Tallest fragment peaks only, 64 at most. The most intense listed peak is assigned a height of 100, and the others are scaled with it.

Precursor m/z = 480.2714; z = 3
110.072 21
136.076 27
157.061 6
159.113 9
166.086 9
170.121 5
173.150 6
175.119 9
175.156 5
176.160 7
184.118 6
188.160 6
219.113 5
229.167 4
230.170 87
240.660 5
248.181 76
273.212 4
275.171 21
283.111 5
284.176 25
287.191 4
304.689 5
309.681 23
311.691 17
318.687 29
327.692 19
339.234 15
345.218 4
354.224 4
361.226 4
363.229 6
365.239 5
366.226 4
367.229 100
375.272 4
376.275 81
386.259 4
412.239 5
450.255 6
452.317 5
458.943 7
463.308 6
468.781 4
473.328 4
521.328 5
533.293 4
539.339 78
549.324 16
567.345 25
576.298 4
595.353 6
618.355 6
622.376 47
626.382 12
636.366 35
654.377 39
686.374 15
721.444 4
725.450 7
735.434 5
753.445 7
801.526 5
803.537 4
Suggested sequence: [TMT6plex]-HISSVM[Oxidation]YK[TMT6plex]
Reliability: 0.99
Mods: a TMT 6/10/11-plex tag on the N-terminus, oxidation on M6 and a TMT 6/10/11-plex tag on K8
Formula: C59[13C]8H109N13[15N]2O17S
Calculated monoisotopic mass: 1437.8056 Da
Precursor mass error: -9.2 ppm
Explained intensity: 70%
Organism: Equus caballus
Annotated peaks:
  376.28 y1
  539.34 y2
  686.37 y3
  367.23 b1
  184.12 b1^2+
  240.66 b2^2+
  567.35 b3
  284.18 b3^2+
  654.38 b4
  327.69 b4^2+
  753.45 b5
  521.33 y2-H2O
  622.38 y3-CH4SO
  721.44 y4-CH4SO
  275.17 b3-H2O^2+
  636.37 b4-H2O
  318.69 b4-H2O^2+
  735.43 b5-H2O
  339.23 a1
  452.32 a2
  626.38 a4
  725.45 a5
  458.94 prec-CH4SO^3+
  110.07 H immonium
  136.08 Y immonium
  230.17 whole tag

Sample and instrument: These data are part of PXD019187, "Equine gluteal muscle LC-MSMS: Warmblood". Taxon: Equus caballus. The sample: strain: Warmblood; material: gluteus medius muscle; mixed groups: myofibrillar myopathy and control horses in one TMT10 set; extract: RIPA buffer protein extract, tryptic peptides. Protein digestion was performed with trypsin. The instrument was Q Exactive HF.